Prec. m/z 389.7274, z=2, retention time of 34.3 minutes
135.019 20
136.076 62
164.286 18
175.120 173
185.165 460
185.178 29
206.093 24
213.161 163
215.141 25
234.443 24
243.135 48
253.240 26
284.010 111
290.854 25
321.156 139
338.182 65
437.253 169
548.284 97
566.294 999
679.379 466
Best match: VLEVYR
Confidence: high
Share of listed intensity explained: 91%
Bonds covered: 5 of 5
Species: Homo sapiens
Neutral mass: 777.440 Da
What each peak is:
136.076: Y immonium
175.120: y1
185.165: a2
213.161: b2
215.141: internal LE-CO
243.135: internal LE
321.156: y2-NH3
338.182: y2
437.253: y3
548.284: y4-H2O
566.294: y4
679.379: y5

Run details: Organism of origin: Homo sapiens. Digestion was done with trypsin. Fragmentation was carried out by HCD.